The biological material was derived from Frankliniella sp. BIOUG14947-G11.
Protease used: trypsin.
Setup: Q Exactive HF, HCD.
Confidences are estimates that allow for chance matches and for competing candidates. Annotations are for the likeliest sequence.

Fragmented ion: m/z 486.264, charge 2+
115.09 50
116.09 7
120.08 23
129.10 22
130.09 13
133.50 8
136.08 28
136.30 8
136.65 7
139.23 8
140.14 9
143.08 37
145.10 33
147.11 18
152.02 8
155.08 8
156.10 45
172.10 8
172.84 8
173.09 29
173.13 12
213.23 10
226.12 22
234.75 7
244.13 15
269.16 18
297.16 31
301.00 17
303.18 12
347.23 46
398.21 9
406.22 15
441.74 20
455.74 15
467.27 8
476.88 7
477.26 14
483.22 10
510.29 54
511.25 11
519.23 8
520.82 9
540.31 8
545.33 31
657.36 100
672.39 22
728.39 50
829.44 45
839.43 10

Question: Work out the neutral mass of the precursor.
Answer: Multiplying (m/z − 1.00728) by 2 gives a neutral mass of 970.513 Da.

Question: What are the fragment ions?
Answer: y4 = 657.36, y3 = 510.29, y5 = 728.39, a2 = 115.09, y2 = 347.23, y6 = 829.44, b2 = 143.08, int AT-CO = 145.10, b4-H2O = 297.16, int AT = 173.09, Imm-Y = 136.08, Imm-F = 120.08, y1-H2O = 129.10, b3-H2O = 226.12, y7-H2O++ = 441.74, y1 = 147.11, y6-H2O++ = 406.22, b3 = 244.13, precursor-H2O++ = 477.26, y1-NH3 = 130.09, int FYK(+72.02) = 511.25, int TAFY = 483.22, int AT-H2O = 155.08

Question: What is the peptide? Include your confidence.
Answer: AATAFYK(+72.02)K
Certainty: 0.90
Other contenders: n/a

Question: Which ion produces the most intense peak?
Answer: The ion y4 gives the peak at m/z 657.36; it corresponds to the last 4 residues (FYKK), charge 1+.

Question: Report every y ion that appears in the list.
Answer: y1, y2, y3, y4, y5 and y6.